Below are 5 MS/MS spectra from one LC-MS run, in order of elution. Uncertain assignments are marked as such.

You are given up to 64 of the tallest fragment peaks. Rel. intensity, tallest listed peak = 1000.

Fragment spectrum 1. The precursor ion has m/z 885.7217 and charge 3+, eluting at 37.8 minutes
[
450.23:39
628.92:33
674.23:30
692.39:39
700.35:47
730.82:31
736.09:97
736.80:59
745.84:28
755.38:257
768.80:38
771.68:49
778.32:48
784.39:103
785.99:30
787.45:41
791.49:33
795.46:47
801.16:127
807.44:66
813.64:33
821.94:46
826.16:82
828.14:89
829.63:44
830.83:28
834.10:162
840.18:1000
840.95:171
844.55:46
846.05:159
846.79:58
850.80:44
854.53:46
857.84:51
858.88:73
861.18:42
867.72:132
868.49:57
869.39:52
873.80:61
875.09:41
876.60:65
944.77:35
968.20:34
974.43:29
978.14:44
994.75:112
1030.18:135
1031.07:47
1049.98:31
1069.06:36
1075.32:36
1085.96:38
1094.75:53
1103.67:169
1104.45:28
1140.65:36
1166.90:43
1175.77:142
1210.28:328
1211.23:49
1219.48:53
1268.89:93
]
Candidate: GGSSSGGGYGSGGGGSSSVKGSSGEAFGSSVT - fairly high, 90%
Modifications: none
Peak annotations:
1210.28: b30-H2O^2
1103.67: b27^2
1175.77: b29^2
1030.18: b26^2
994.75: b25^2
1268.89: b31^2
857.84: b22^2
844.55: y19^2
787.45: y17^2
450.23: y5
1140.65: y27^2
785.99: b20^2

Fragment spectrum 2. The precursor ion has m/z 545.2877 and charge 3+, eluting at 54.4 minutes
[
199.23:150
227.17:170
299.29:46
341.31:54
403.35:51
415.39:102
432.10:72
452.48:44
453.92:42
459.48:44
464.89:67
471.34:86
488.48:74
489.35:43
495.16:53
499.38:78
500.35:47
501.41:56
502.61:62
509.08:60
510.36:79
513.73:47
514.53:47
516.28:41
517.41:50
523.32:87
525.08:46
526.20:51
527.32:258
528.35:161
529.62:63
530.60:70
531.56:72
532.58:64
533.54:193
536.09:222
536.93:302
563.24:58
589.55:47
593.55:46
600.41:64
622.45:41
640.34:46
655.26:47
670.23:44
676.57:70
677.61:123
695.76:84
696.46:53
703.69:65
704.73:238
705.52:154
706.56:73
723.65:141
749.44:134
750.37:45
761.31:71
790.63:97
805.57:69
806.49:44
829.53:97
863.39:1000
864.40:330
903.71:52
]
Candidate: STGPYSLVTQQ(deam)PLGGK - very low, 30%; alternatively another sequence or form - medium, 70%
Peak annotations:
723.65: y14^2
415.39: y8^2
829.53: y8
471.34: y5
805.57: b8
464.89: y9^2
600.41: y6
806.49: b8 13C

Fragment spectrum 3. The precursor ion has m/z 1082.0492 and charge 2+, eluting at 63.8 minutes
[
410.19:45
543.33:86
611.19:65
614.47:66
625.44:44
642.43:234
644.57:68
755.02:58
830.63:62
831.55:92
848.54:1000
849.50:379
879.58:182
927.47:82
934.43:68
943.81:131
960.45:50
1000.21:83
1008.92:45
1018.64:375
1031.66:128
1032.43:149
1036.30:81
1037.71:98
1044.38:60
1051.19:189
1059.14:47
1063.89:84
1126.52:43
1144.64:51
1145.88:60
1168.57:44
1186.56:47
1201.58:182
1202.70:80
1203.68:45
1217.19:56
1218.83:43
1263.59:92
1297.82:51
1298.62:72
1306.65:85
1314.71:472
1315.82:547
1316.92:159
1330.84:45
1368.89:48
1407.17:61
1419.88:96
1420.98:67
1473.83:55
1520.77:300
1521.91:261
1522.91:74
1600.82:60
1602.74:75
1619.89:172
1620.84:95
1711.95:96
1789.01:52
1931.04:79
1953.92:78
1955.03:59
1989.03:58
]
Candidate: IYEHVTSNSLGIPSNVFER picked at isotope +1 - high, 99%
Modifications: none; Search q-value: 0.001
Peak annotations:
848.54: y7
1315.82: y12-NH3
1314.71: b12
849.50: y7 13C
1018.64: y9
1520.77: y14
1521.91: y14 13C
642.43: b5
1201.58: b11
1619.89: y15
1316.92: y12-NH3 13C
943.81: y17^2
1031.66: b9
1419.88: y13
1711.95: b16
1620.84: y15 13C
831.55: y7-NH3
543.33: b4
927.47: b8-NH3
1202.70: b11 13C
1420.98: y13 13C
614.47: a5
1144.64: b10
1297.82: b12-NH3
1126.52: b10-H2O
1218.83: y11

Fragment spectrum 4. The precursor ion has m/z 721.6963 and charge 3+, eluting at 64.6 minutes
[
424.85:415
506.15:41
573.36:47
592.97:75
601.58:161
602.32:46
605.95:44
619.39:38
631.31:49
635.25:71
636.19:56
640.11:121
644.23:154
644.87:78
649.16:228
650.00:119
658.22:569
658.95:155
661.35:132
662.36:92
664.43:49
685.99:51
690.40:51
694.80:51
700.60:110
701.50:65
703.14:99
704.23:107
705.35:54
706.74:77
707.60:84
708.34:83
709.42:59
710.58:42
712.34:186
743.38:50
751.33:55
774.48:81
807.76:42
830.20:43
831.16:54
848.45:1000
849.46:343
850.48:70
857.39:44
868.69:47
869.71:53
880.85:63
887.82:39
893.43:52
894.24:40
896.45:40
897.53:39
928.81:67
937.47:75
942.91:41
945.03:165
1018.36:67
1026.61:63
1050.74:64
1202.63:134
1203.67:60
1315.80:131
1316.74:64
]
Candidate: IYEHVTSN(deam)SLGIPSNVFER - fairly high, 95%
Modifications: deamidation on N8; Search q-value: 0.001
Peak annotations:
848.45: y7
658.22: b12^2
424.85: y7^2
849.46: y7 13C
1202.63: b11
1315.80: b12
1316.74: b12 13C
1203.67: b11 13C
751.33: y6
743.38: b6
664.43: y5
573.36: b10^2

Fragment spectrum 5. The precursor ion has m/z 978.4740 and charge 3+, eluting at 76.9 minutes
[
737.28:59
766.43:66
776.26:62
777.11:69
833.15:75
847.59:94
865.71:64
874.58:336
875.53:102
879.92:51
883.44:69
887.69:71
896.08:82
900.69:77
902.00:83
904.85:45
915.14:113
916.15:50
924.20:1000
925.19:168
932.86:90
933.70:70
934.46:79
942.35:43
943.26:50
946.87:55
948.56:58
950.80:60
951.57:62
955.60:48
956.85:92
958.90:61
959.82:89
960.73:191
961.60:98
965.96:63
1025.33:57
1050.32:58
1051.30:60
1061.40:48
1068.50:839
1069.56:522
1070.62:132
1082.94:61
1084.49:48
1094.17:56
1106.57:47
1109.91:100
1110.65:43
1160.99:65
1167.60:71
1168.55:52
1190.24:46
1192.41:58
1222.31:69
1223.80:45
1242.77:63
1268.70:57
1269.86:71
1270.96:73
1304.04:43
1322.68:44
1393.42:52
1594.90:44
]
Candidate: SDAESYLGQ(deam)TVTEAVITVPAYFTDAQR - very low, 35%; alternatively SDAESYLGQTVTEAVITVPAYFTDAQR picked at isotope +1 - very low, 20%; alternatively SDAESYLGQTVTEAVITVPAYFTDAQ(deam)R - very low, 10%; alternatively another sequence or form - very low, 35%
Peak annotations (best match):
1068.50: y9
1069.56: y9 13C
934.46: b9-H2O
1167.60: y10
766.43: b7
737.28: y6
1268.70: y11
1168.55: y10 13C

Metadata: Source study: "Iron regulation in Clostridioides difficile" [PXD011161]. Sample origin: Clostridioides difficile 050-P50-2011. Recorded for this sample: material: cells (cytoplasmic proteome); genotype: wild type; treatment: low iron; dose: 0.2 µM iron; time: exponential growth phase; medium: Clostridium difficile minimal medium (CDMM). Digestion protease: trypsin. Spectra from LTQ Orbitrap Elite, fragmentation method CID. The fragment scans are low resolution (about ±0.5 m/z).